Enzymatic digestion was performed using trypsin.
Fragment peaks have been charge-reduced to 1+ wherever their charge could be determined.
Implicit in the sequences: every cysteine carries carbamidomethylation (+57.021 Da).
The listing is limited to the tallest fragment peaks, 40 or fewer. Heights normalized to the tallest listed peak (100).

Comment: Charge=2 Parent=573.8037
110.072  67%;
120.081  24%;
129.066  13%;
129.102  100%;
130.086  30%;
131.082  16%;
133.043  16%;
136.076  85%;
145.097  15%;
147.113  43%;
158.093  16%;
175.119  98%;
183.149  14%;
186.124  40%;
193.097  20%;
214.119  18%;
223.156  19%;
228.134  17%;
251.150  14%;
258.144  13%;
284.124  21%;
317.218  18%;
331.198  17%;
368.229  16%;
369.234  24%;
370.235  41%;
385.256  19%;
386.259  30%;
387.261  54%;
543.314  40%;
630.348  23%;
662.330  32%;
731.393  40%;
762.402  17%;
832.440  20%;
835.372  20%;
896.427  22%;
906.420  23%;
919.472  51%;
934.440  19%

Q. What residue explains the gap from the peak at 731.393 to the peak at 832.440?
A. It works out to 101.047, which fits threonine (T) (residue mass 101.048).

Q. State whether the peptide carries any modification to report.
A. No reportable modification.

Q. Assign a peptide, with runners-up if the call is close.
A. {"AGVSTTSPEGLK": 0.99}

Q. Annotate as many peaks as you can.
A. b2 (129.066) | y1-H2O (129.102) | y1-NH3 (130.086) | y1 (147.113) | b3 (228.134) | int(PEG) (284.124) | y3 (317.218) | y5 (543.314) | y6 (630.348) | y7 (731.393) | y8 (832.440) | y9 (919.472)